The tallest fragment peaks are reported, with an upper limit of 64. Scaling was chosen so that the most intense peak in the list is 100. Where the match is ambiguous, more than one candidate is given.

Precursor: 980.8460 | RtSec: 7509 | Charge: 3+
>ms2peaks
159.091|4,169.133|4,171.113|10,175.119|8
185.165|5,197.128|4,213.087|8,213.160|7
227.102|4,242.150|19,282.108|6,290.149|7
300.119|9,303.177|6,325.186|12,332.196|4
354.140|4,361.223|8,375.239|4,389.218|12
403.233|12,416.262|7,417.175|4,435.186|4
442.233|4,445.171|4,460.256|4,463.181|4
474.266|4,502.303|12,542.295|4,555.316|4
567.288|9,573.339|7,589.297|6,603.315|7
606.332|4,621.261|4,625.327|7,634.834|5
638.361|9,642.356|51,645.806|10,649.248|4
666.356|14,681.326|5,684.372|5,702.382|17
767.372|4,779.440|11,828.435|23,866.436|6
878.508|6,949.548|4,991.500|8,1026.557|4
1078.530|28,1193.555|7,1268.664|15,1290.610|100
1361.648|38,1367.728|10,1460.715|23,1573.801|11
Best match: VAAFIAEPVQGAGGVIVAPDSYWPEIQR
Confidence in the match: 99%
Formula: C136H206N34O39; Precursor error: -0.7 ppm; Backbone bonds with an ion: 20 of 27; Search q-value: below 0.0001; Species: Ruegeria pomeroyi; Order not fixed by the main ion series: V1-A2, P8-Q10, G11-G14, P24-E25
Annotation:
- 175.119: y1
- 303.177: y2
- 416.262: y3
- 642.356: y5
- 828.435: y6
- 991.500: y7
- 1078.530: y8
- 1193.555: y9
- 1290.610: y10
- 645.806: y10^2+
- 1361.648: y11
- 681.326: y11^2+
- 1460.715: y12
- 1573.801: y13
- 171.113: b2
- 242.150: b3
- 389.218: b4
- 502.303: b5
- 573.339: b6
- 702.382: b7
- 1026.557: b10
- 1268.664: b14
- 1367.728: b15
- 625.327: y5-17
- 684.372: b7-18
- 361.223: a4
- 169.133: int. PV-28
- 185.165: int. VI-28
- 197.128: int. PV
- 213.087: int. PD
- 213.160: int. VI
- 227.102: int. EP
- 282.108: int. PDS-18
- 290.149: int. AAF
- 300.119: int. PDS
- 325.186: int. PVQ
- 332.196: int. AFI
- 403.233: int. AAFI
- 463.181: int. PDSY
- 159.091: imm W

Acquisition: Organisms in this study: Alteromonas macleodii and Ruegeria pomeroyi DSS-3. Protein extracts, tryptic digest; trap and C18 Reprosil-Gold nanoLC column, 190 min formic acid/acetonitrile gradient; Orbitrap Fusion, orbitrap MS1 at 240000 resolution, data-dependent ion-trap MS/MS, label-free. Conditions of this sample: strain: DSS-3; material: cells; medium: glucose + acetate. Proteins were digested with trypsin. Measured on Orbitrap Fusion.